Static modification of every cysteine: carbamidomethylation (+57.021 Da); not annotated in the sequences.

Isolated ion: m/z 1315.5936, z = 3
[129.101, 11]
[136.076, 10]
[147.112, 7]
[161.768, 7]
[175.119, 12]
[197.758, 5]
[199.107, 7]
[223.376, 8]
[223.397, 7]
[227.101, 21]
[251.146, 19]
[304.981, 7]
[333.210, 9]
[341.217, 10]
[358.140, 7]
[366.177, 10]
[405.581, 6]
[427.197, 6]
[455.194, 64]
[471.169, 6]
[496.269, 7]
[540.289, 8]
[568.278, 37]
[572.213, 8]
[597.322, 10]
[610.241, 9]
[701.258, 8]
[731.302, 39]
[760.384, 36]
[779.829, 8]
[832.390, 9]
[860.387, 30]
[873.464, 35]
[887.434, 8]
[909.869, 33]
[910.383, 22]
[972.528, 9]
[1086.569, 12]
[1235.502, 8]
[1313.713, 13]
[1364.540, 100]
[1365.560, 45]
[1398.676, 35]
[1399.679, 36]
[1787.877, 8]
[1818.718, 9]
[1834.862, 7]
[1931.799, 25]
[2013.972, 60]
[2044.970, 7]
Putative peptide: HLDEDHLTCNEPPMEIPEEDTENLNVIYTYSVK
Match probability: 99%
PTMs: only the fixed ones
Calculated monoisotopic mass: 3943.7768 Da
Cleavages seen: 20 of 32
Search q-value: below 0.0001
Protein match: Transmembrane 9 superfamily member (Tm9sf5, A2AFI6)
Protein positions: 251-283
Precursor neutral mass: 3943.759 Da
Marked peaks: 147.11 y1 | 333.21 y3 | 496.27 y4 | 597.32 y5 | 760.38 y6 | 873.46 y7 | 972.53 y8 | 1086.57 y9 | 1313.71 y11 | 1787.88 y15 | 2013.97 y17 | 251.15 b2 | 366.18 b3 | 610.24 b5 | 860.39 b7 | 1235.50 b10 | 1364.54 b11 | 731.30 b12++ | 779.83 b13++ | 1818.72 b15 | 909.87 b15++ | 1931.80 b16 | 129.10 y1-H2O | 832.39 a7 | 199.11 EP-CO internal | 227.10 EP internal | 358.14 PME internal | 455.19 EPPM internal | 471.17 PEED internal | 568.28 PPMEI internal | 572.21 PEEDT internal | 701.26 PEEDTE internal | 136.08 imm(Y)

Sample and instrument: The sample was prepared from Mus musculus. The sample: material: male germ cells; fraction: fraction 1. Enzyme used for proteolysis: trypsin. Spectra were recorded on Q Exactive HF using HCD fragmentation.